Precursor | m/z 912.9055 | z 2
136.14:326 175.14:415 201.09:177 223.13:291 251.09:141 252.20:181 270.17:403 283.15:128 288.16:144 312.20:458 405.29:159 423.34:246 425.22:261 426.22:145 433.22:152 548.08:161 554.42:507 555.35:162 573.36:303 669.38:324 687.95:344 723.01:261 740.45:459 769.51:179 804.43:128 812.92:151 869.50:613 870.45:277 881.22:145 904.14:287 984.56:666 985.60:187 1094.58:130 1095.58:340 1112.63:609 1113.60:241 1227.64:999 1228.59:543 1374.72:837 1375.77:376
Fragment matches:
175.14 → y1
312.20 → y2
425.22 → y3
554.42 → y4
669.38 → y5
740.45 → y6
869.50 → y7
984.56 → y8
1112.63 → y9
1227.64 → y10
1374.72 → y11
687.95 → y11(2+)
769.51 → y12(2+)
812.92 → y13(2+)
201.09 → b2
288.16 → b3
1094.58 → y9-H2O
1095.58 → y9-NH3
270.17 → b3-H2O
433.22 → b4-H2O
423.34 → a4
904.14 → prec-H2O(2+)
136.14 → immonium Y
555.35 → y4 iso1
870.45 → y7 iso1
985.60 → y8 iso1
1113.60 → y9 iso1
1228.59 → y10 iso1
1375.77 → y11 iso1
Call: LSSYFDQDEADEIHR
Confidence in the match: 99%
Modified residues: none
Elemental formula: C78H113N21O30
Mass error: +0.1 ppm
Share of listed intensity explained: 84%
Bonds covered: 13 of 14
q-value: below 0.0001
Protein: Bax inhibitor 1, related protein (TGME49_255895, S8F3E8)
Position in protein: 477-491
Organism: Toxoplasma gondii
Neutral mass: 1823.796 Da

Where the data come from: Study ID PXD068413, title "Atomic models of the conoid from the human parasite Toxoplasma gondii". Sample from Toxoplasma gondii. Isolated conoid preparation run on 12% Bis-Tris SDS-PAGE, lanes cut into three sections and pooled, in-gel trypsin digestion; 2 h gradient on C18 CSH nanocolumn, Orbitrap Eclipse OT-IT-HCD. Digestion was done with trypsin. The mass spectrometer used for acquisition was Orbitrap Eclipse. Fragment m/z values are accurate only to about 0.5.